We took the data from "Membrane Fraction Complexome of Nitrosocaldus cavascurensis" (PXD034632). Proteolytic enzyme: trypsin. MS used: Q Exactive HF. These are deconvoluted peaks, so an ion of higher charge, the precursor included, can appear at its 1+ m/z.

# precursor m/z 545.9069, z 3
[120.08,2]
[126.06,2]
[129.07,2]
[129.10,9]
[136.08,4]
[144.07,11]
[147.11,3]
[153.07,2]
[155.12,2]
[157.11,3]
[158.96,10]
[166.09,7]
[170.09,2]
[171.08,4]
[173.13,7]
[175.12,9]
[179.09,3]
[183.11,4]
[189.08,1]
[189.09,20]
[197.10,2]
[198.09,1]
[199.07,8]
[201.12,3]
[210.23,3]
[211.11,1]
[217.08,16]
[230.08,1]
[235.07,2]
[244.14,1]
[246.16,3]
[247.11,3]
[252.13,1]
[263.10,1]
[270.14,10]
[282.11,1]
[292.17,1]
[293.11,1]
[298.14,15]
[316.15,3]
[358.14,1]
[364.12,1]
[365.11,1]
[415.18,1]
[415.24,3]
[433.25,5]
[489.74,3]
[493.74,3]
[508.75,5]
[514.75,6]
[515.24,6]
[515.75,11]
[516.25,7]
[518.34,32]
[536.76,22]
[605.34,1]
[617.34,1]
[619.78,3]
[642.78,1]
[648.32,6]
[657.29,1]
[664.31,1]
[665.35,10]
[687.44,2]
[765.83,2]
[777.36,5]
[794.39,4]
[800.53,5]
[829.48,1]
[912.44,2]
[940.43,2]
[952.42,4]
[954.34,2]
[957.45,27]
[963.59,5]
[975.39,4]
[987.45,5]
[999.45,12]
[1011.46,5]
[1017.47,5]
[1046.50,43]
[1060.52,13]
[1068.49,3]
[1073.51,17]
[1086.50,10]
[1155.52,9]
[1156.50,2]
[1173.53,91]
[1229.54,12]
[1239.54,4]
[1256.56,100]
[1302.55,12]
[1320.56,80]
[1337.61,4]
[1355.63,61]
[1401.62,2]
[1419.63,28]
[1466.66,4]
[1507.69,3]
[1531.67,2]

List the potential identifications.
DTVM[Oxidation]SEYEYNGRR
Match probability: 99%

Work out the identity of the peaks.
175.12 y1
665.35 y5
794.39 y6
957.45 y7
1086.50 y8
1173.53 y9
1320.56 y10
1419.63 y11
217.08 b2
316.15 b3
157.11 y1-H2O
648.32 y5-NH3
777.36 y6-NH3
940.43 y7-NH3
1068.49 y8-H2O
1155.52 y9-H2O
1156.50 y9-NH3
1256.56 y10-CH4SO
1302.55 y10-H2O
1355.63 y11-CH4SO
1401.62 y11-H2O
199.07 b2-H2O
298.14 b3-H2O
189.09 a2
173.13 int(TV-CO)
183.11 int(TV-H2O)
201.12 int(TV)
235.07 int(M[Oxidation]S)
247.11 int(VM[Oxidation])
293.11 int(EY)
364.12 int(M[Oxidation]SE)
136.08 immonium Y

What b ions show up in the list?
b2 and b3.

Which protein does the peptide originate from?
DUF1512 domain-containing protein (NCAV_1076, A0A2K5ARH6), residues 248 to 260.

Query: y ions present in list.
y1, y5, y6, y7, y8, y9, y10 and y11.